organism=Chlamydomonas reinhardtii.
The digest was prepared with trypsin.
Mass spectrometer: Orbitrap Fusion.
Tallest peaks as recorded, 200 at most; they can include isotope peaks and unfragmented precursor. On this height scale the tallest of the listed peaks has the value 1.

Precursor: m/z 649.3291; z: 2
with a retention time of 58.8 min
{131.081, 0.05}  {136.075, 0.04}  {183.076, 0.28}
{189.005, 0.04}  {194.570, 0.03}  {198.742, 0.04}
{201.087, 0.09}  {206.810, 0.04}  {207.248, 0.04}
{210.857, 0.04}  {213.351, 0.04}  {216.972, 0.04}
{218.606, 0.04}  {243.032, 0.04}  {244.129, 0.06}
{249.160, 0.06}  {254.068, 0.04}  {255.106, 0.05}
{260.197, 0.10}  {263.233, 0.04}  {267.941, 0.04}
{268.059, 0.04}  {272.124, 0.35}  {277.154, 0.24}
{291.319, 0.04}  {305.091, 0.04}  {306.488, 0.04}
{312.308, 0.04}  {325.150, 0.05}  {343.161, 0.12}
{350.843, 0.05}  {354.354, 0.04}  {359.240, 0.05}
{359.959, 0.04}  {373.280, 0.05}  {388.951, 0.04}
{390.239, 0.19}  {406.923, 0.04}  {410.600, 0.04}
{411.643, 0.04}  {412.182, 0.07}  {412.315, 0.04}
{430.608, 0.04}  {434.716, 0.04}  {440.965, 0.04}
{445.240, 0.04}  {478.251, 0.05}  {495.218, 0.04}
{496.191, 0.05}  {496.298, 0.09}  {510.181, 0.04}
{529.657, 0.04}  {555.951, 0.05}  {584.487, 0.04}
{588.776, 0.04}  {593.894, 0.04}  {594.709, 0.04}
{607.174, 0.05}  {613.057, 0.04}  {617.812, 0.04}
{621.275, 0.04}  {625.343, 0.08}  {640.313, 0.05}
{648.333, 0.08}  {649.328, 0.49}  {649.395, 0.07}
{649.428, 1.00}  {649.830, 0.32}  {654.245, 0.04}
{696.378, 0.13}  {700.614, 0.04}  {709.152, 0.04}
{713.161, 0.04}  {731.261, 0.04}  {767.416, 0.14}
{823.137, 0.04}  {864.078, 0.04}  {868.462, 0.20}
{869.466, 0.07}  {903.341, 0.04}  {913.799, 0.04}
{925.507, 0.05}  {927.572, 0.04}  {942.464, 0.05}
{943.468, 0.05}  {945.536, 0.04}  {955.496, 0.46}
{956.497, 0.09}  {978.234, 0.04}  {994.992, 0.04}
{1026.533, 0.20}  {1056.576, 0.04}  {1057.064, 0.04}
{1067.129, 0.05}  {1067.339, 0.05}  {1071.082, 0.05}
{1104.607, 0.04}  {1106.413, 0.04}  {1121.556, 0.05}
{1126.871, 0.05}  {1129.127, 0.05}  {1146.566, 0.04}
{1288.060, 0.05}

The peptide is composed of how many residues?
A total of 13 residues.

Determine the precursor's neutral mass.
1296.644 Da; that is (m/z − 1.00728) times 2.

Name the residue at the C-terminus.
Arginine, written R.

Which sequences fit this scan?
{"(ac)-SAAASTAAEHALR": "99%"}

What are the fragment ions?
649.328,precursor 2+
955.496,y9
272.124,b3
649.830,precursor 2+ iso1
183.076,b2-H2O
1026.533,y10
868.462,y8
767.416,y7
696.378,y6
343.161,b4
956.497,y9 iso1
201.087,b2
496.298,y4
625.343,y5
869.466,y8 iso1
412.182,b5-H2O
244.129,a3
359.240,y3
325.150,b4-H2O
478.251,y9 2+

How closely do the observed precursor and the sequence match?
Since the calculated m/z is 649.3284, the error works out to +1.1 ppm.